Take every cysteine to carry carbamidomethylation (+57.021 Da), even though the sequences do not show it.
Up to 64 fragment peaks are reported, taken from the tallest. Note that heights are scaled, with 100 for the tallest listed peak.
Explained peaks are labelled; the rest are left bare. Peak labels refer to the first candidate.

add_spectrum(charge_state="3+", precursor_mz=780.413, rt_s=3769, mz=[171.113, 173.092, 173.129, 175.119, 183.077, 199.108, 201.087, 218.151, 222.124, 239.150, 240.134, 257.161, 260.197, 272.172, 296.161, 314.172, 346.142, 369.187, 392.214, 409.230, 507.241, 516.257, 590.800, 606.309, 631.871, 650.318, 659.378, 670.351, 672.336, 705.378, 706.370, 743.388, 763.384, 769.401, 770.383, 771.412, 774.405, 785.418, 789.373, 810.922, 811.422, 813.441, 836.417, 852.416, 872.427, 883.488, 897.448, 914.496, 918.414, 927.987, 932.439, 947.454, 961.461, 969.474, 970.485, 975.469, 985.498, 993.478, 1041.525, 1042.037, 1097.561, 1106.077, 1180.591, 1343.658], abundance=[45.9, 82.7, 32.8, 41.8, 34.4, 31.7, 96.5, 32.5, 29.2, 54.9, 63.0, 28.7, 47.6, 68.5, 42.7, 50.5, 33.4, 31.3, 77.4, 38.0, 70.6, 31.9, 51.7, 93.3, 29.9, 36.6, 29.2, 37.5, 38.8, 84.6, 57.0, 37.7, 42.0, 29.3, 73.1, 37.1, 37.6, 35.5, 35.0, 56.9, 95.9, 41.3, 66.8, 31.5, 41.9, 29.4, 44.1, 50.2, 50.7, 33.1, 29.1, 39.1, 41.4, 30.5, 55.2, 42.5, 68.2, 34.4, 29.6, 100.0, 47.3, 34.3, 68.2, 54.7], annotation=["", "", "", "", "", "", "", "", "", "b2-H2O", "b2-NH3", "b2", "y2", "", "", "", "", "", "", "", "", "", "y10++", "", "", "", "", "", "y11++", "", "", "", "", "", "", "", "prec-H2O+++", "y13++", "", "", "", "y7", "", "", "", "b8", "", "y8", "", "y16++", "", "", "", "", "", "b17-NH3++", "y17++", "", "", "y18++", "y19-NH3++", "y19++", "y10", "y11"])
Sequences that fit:
1. KQIDAVDLLYHETHESSLLK 99%
Modified residues: none
Formula: C104H167N27O34
Theoretical neutral mass: 2338.2169 Da
Explained intensity: 30%
Protein match: Annexin (Esi_0133_0048, D7FJE4)
Location: 66-85
Likely also present: EALMTTVHAMTATQM(+15.99)VVDGTSK [z=3] - b2 201.087, b3 314.172, y4 392.214, y5 507.241, y6 606.309, y7 705.378, y8 852.416

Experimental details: The biological material was derived from Ectocarpus siliculosus. Sample conditions: strain: Ec32; material: histones from isolated nuclei; extract: acid-extracted histones, SDS-PAGE gel band, protease digest. Peptides were produced with trypsin as the protease. The peptide ions were fragmented by HCD; the mass spectrometer was Q Exactive HF-X.